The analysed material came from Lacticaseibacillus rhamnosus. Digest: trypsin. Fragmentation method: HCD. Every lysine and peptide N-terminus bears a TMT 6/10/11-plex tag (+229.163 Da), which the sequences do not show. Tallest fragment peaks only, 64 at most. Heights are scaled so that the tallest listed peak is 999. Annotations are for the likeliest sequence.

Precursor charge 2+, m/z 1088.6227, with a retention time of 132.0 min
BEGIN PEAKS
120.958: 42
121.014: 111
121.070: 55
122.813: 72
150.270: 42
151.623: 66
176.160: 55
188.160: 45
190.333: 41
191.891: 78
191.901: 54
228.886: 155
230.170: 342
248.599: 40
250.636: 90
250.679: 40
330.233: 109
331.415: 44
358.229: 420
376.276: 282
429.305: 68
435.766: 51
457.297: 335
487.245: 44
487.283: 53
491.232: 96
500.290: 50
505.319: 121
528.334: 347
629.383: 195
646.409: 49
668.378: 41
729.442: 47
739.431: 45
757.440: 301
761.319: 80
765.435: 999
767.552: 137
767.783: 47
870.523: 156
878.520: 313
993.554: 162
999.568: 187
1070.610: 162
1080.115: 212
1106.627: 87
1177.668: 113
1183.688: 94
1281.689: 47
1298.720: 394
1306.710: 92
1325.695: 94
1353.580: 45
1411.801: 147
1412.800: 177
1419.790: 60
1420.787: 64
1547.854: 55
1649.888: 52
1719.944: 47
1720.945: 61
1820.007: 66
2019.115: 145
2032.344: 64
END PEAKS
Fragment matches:
m/z 765.435: y4
m/z 358.229: b1
m/z 1298.720: b10
m/z 528.334: b3
m/z 230.170: cleaved tag
m/z 457.297: b2
m/z 878.520: y5
m/z 757.440: b5
m/z 376.276: y1
m/z 1080.115: parent-NH3 2+
m/z 629.383: b4
m/z 999.568: b7
m/z 1412.800: b11 iso1
m/z 993.554: y6
m/z 1070.610: b8
m/z 870.523: b6
m/z 1411.801: b11
m/z 505.319: y2
m/z 1177.668: y8
m/z 330.233: a1
m/z 1183.688: b9
m/z 1306.710: y9
m/z 1106.627: y7
m/z 429.305: a2
m/z 1420.787: y10 iso1
m/z 1720.945: y13 iso1
m/z 1419.790: y10
m/z 1547.854: y11
m/z 1719.944: y13
m/z 729.442: a5
m/z 1281.689: b10-NH3
m/z 739.431: b5-H2O
m/z 668.378: y3
Best match: QVATQLEALDIPYEK
Confidence: 0.99
Modified residues: only the fixed ones
Cleavages seen: 14 of 14
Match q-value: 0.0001
From protein: N5-carboxyaminoimidazole ribonucleotide mutase (purE, A0A7Y7QFD8)
Taxon: Lacticaseibacillus rhamnosus
Precursor neutral mass: 2175.231 Da
Order taken from the database: none